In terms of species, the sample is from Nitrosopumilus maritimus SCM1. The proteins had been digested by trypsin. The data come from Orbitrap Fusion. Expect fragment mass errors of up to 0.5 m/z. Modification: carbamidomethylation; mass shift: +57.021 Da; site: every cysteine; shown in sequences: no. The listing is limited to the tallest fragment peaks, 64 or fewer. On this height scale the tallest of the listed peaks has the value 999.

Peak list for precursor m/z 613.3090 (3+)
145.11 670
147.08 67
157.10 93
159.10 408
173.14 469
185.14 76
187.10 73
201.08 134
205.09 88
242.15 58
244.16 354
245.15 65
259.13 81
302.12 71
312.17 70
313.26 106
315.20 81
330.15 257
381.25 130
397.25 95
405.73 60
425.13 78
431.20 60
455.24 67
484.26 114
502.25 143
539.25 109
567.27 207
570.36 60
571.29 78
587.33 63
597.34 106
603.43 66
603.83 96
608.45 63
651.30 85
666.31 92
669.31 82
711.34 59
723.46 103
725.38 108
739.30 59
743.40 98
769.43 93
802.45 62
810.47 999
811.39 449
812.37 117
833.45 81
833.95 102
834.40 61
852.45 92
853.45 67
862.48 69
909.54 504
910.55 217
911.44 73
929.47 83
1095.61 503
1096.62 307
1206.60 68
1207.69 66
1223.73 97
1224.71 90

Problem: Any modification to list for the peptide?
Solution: No, none to report.

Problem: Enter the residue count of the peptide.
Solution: 16 residues long.

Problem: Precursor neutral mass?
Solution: A neutral mass of 1836.905 Da follows from (m/z − 1.00728) × 3.

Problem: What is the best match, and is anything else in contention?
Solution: TAEEALQWVSDNLHPK - 99%

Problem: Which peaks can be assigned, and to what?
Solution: a2 145.11, y1 147.08, imm. W 159.10, b2 173.14, y2 244.16, b3 302.12, y3 381.25, y7^2 405.73, b4 431.20, y8^2 455.24, b5-H2O 484.26, b5 502.25, a6 587.33, b6-H2O 597.34, y10-H2O^2 603.43, y5 608.45, y11^2 669.31, y6 723.46, b7-H2O 725.38, b7 743.40, y7 810.47, y7 iso1 811.39, y14^2 833.45, y8 909.54, y8 iso1 910.55, b8 929.47, y9 1095.61, y9 iso1 1096.62, y10-NH3 1206.60, y10 1223.73, y10 iso1 1224.71

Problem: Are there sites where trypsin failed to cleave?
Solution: None.

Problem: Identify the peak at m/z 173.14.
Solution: m/z 173.14 is due to b2, that is, the first 2 residues (TA), charge 1+.